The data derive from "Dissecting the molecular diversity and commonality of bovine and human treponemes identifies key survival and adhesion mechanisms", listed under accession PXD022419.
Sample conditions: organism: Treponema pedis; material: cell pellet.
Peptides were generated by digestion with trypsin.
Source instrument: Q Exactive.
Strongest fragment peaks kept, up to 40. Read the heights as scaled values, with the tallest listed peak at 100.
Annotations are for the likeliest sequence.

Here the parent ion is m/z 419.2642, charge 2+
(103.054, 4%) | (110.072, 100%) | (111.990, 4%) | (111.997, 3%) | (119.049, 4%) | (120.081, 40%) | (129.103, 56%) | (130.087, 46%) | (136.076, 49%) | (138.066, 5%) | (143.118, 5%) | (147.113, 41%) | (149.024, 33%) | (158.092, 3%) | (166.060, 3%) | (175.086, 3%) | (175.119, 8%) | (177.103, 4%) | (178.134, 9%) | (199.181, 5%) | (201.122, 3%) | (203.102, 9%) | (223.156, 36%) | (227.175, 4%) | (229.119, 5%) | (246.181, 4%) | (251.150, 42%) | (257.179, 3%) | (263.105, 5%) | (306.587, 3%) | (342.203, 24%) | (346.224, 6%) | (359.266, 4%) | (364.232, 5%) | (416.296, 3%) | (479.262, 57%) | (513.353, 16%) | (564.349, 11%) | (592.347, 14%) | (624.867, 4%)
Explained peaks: imm. H 110.07 | b4 479.26 | y1-H2O 129.10 | y1-NH3 130.09 | b2 251.15 | y1 147.11 | a2 223.16 | LLD internal 342.20 | b5 592.35 | a5 564.35 | b3-H2O 346.22 | LD internal 229.12 | LL-CO internal 199.18 | b3 364.23 | y2 246.18 | LL internal 227.18 | y3 359.27 | LD-CO internal 201.12
Candidate: HLLDLVK
Match confidence: secure
Molecular formula: C39H68N10O10; Monoisotopic mass: 836.5120 Da; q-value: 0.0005; Protein: Metal dependent phosphohydrolase (TPE_1432, S5ZMV1); Residues: 12-18; Measured neutral mass: 836.514 Da